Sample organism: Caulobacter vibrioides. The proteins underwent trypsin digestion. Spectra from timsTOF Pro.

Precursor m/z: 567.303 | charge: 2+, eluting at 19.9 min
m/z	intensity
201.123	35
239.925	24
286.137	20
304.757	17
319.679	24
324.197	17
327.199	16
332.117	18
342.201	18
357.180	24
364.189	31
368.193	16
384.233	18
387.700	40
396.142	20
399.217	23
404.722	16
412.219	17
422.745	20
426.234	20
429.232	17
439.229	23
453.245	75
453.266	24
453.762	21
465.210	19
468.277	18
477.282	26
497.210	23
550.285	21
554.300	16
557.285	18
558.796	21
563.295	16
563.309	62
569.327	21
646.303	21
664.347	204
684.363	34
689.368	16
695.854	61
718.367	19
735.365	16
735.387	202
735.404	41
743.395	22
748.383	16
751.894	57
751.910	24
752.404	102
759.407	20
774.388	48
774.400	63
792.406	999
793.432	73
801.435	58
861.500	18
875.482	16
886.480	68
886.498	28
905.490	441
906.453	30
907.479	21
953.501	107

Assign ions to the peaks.
563.31 y(5), 664.35 y(6) +T, 735.39 y(7) +A, 368.19 y(7)++, 792.41 y(8) +G, 905.49 y(9) +L, 453.25 y(9)++, 342.20 b(3) +DLL, 399.22 b(4) +G, 718.37 y(7)-NH3, 774.40 y(8)-H2O, 387.70 y(8)-H2O++, 201.12 a(2), 558.80 prec-NH3++

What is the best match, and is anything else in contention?
DLLGATSITDK [almost certain, 99%]

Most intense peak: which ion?
The peak at m/z 792.406 is y(8): the last 8 residues (GATSITDK), charge 1+.